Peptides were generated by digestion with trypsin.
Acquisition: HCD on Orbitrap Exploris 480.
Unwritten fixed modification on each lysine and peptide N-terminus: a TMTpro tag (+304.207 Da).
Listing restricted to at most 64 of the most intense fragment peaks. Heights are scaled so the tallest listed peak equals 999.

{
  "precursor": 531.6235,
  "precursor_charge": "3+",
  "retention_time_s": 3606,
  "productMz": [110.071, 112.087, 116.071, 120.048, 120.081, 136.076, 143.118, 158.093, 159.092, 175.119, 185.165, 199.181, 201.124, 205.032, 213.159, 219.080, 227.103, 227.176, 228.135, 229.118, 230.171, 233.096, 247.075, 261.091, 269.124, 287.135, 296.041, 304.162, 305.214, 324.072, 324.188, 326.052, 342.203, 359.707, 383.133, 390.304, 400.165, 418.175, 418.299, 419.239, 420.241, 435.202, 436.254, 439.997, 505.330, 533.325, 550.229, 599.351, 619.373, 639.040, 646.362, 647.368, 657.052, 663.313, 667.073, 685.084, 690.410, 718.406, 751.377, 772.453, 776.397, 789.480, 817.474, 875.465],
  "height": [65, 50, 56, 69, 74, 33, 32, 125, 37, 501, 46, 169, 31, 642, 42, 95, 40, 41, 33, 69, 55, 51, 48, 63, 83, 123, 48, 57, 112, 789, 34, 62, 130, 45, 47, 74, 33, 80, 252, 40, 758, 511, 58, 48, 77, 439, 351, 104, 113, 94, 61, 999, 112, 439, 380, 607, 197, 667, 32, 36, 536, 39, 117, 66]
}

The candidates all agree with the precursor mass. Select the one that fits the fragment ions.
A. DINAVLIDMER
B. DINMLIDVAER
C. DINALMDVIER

The peptide is DINAVLIDMER (A).

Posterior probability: 0.99
Peak labels:
175.119 → y1
304.162 → y2
435.202 → y3
550.229 → y4
663.313 → y5
776.397 → y6
875.465 → y7
420.241 → b1
533.325 → b2
647.368 → b3
718.406 → b4
817.474 → b5
158.093 → y1-NH3
287.135 → y2-NH3
418.175 → y3-NH3
505.330 → a2
619.373 → a3
690.410 → a4
789.480 → a5
185.165 → int. VL-CO
199.181 → int. LI-CO
201.124 → int. ID-CO
213.159 → int. VL
219.080 → int. DM-CO
227.176 → int. LI
228.135 → int. IN
229.118 → int. ID
233.096 → int. ME-CO
247.075 → int. DM
261.091 → int. ME
342.203 → int. LID
112.087 → imm(R-NH3)
305.214 → tag ion